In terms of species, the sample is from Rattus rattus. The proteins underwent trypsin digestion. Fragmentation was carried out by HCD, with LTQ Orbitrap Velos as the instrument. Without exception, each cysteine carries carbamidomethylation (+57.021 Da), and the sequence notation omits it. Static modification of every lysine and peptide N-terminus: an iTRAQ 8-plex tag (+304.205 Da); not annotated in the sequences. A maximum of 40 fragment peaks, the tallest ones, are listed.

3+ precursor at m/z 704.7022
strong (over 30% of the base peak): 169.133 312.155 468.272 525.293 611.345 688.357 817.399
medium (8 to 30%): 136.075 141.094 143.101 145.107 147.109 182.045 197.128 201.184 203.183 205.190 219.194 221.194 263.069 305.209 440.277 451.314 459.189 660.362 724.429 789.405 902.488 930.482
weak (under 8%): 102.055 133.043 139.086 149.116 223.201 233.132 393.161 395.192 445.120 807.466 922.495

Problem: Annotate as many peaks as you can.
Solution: 451.31 = y1 +K | 611.35 = y2 +C | 724.43 = y3 +L | 468.27 = b1 +Y | 525.29 = b2 +G | 688.36 = b3 +Y | 817.40 = b4 +E | 930.48 = b5 +I | 807.47 = y4-64 | 922.50 = y5-64 | 440.28 = a1 | 660.36 = a3 | 789.41 = a4 | 902.49 = a5 | 169.13 = int(PV-28) | 197.13 = int(PV) | 263.07 = int(DM(+15.99)) | 312.16 = int(PVD) | 459.19 = int(PVDM(+15.99)) | 102.06 = E immonium | 133.04 = C(cam) immonium | 136.08 = Y immonium | 305.21 = tag ion

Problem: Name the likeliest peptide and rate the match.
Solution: YGYEIPVDM(+15.99)LCK, 99%

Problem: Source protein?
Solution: Proteasome subunit alpha type-6 (Psma6, P60901, Rattus norvegicus), residues 105 to 116.